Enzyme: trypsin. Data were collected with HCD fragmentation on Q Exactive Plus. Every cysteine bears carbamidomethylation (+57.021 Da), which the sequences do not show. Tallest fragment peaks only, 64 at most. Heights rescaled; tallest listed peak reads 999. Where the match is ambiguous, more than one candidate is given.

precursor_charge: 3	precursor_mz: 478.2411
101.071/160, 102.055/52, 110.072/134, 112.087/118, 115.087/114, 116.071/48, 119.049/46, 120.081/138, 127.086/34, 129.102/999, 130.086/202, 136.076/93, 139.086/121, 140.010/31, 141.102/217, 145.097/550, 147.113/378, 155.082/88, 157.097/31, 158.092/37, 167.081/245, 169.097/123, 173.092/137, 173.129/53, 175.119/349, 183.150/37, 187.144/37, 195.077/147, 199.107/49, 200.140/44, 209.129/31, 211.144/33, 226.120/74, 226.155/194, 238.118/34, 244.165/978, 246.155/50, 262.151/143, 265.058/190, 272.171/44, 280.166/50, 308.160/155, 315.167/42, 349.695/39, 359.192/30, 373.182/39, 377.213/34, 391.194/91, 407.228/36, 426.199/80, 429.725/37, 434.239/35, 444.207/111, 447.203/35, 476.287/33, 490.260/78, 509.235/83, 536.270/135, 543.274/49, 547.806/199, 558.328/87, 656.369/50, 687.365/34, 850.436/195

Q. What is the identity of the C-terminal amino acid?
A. Lysine, written K.

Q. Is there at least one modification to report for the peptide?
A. The answer is yes: phosphorylation on S4.

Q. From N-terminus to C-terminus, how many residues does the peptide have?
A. A total of 13 residues.

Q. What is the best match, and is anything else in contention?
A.
1) TAPS[Phospho]PLVEAKDPK (confidence 0.95)

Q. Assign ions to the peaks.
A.
m/z 102.055: Imm-E
m/z 129.102: y(1)-H2O
m/z 130.086: y(1)-NH3
m/z 145.097: a(2)
m/z 147.113: y(1)
m/z 155.082: b(2)-H2O
m/z 173.092: b(2)
m/z 226.155: y(2)-H2O
m/z 244.165: y(2)
m/z 315.167: int. AKD
m/z 359.192: y(3)
m/z 444.207: int. EAKD
m/z 558.328: y(5)
m/z 687.365: y(6)

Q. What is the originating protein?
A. DENN domain-containing protein 1A (DENND1A, Q8TEH3), residues 470 to 482.

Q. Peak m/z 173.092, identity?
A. m/z 173.092 = b(2); the first 2 residues (TA), charge 1+.

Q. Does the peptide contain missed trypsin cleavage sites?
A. Cleavage was missed after K10, for a total of 1.